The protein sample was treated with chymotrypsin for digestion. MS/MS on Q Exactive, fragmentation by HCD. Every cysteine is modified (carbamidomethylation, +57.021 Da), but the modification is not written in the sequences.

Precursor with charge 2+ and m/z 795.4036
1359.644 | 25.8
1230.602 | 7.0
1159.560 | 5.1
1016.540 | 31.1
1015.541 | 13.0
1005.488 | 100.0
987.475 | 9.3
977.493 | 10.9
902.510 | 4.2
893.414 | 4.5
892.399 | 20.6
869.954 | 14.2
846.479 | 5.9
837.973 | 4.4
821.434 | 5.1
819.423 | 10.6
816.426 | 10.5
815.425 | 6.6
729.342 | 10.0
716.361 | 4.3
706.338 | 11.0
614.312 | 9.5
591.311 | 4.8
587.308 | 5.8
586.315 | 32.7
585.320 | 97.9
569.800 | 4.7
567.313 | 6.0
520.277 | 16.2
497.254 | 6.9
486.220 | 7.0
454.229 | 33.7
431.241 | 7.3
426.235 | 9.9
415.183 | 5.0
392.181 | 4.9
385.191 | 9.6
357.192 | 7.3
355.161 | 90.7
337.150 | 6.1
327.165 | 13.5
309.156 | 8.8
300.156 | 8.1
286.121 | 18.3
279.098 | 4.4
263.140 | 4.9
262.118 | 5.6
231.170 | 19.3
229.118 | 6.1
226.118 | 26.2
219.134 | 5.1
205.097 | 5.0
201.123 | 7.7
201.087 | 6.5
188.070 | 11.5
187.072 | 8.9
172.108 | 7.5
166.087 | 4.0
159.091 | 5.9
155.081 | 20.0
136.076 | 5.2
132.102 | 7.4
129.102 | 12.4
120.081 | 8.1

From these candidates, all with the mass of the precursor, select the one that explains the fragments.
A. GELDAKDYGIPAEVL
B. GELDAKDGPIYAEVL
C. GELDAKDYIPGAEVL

The answer is C.

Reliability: 0.99
Peaks accounted for:
m/z 132.10: y1
m/z 231.17: y2
m/z 585.32: y6
m/z 187.07: b2
m/z 300.16: b3
m/z 415.18: b4
m/z 486.22: b5
m/z 614.31: b6
m/z 729.34: b7
m/z 892.40: b8
m/z 1005.49: b9
m/z 1159.56: b11
m/z 1230.60: b12
m/z 1359.64: b13
m/z 567.31: y6-H2O
m/z 987.48: b9-H2O
m/z 977.49: a9
m/z 226.12: internal PGA
m/z 355.16: internal PGAE
m/z 392.18: internal DYI
m/z 454.23: internal PGAEV
m/z 520.28: internal KDYI
m/z 136.08: Y immonium